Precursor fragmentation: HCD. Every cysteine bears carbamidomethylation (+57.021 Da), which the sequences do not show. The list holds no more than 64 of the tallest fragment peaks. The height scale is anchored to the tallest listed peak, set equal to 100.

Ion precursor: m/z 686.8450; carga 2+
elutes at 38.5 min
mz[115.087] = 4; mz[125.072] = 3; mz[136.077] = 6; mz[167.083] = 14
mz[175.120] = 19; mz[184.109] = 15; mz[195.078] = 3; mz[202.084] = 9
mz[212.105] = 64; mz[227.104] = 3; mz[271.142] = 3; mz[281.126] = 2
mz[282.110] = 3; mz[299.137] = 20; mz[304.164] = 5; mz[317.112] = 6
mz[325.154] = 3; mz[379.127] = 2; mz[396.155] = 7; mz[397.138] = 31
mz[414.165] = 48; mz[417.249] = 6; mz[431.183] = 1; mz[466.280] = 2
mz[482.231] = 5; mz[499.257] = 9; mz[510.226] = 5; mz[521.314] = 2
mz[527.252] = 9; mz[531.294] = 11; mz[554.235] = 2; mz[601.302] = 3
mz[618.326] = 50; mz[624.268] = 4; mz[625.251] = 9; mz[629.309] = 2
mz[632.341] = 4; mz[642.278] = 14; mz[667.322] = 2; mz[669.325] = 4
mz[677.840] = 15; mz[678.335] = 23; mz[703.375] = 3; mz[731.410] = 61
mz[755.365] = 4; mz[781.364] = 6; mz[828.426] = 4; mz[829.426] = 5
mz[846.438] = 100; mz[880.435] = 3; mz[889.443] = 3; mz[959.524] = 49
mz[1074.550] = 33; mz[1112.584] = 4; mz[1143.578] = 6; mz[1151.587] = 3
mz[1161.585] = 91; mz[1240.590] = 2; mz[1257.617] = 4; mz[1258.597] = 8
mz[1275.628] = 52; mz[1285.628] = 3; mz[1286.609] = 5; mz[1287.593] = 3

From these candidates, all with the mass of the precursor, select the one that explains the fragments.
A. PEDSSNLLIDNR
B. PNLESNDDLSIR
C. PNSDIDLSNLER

Answer: C

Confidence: 0.99
What each peak is: 175.120 = y1, 304.164 = y2, 417.249 = y3, 531.294 = y4, 618.326 = y5, 731.410 = y6, 846.438 = y7, 959.524 = y8, 1074.550 = y9, 1161.585 = y10, 1275.628 = y11, 212.105 = b2, 299.137 = b3, 414.165 = b4, 527.252 = b5, 642.278 = b6, 755.365 = b7, 601.302 = y5-NH3, 828.426 = y7-H2O, 1143.578 = y10-H2O, 1257.617 = y11-H2O, 1258.597 = y11-NH3, 629.309 = y11-H2O++, 195.078 = b2-NH3, 281.126 = b3-H2O, 282.110 = b3-NH3, 396.155 = b4-H2O, 397.138 = b4-NH3, 510.226 = b5-NH3, 624.268 = b6-H2O, 625.251 = b6-NH3, 184.109 = a2, 271.142 = a3, 499.257 = a5, 677.840 = precursor-H2O++, 678.335 = precursor-NH3++, 202.084 = int NS, 317.112 = int NSD, 431.183 = int SDID